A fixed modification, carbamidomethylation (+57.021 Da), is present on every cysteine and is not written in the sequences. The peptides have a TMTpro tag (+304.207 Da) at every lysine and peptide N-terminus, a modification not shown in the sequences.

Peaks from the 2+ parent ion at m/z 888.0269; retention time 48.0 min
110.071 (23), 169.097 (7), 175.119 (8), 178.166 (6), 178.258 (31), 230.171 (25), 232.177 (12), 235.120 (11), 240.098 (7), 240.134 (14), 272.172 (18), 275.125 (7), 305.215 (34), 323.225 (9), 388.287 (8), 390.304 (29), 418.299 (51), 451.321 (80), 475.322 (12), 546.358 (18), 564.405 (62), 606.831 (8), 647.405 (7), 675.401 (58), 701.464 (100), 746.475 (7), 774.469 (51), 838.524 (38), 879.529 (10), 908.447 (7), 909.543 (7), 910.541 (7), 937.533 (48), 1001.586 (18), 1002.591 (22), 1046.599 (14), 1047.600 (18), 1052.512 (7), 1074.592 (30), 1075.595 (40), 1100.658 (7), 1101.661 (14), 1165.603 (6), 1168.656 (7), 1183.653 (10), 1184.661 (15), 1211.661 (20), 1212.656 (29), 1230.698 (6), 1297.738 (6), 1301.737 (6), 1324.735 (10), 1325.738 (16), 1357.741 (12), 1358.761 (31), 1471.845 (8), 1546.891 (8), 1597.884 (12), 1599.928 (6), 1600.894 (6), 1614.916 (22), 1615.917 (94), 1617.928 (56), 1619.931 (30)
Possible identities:
* IGAEVYHHLK	99%
Precursor mass error: +0.3 ppm | Explained intensity: 62% | Backbone bonds with an ion: 9 of 9 | Protein: Beta-enolase (Eno3, P21550) | Protein's organism: Mus musculus | Residues the ladder does not order: none
Identified fragments: 110.07 is imm(H); 275.13 is internal HH; 305.22 is cleaved tag; 390.30 is a1; 418.30 is b1; 451.32 is y1; 475.32 is b2; 546.36 is b3; 564.41 is y2; 647.41 is a4; 675.40 is b4; 701.46 is y3; 746.48 is a5; 774.47 is b5; 838.52 is y4; 909.54 is a6; 910.54 is a6 isotope; 937.53 is b6; 1001.59 is y5; 1002.59 is y5 isotope; 1046.60 is a7; 1047.60 is a7 isotope; 1074.59 is b7; 1075.60 is b7 isotope; 1100.66 is y6; 1183.65 is a8; 1184.66 is a8 isotope; 1211.66 is b8; 1212.66 is b8 isotope; 1324.74 is b9

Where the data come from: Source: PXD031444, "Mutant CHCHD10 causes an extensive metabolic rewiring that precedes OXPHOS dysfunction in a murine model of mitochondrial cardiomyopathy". Species sampled: Mus musculus. Sample conditions: material: heart. For digestion, trypsin was used. How were the spectra acquired? On Orbitrap Fusion Lumos, using HCD.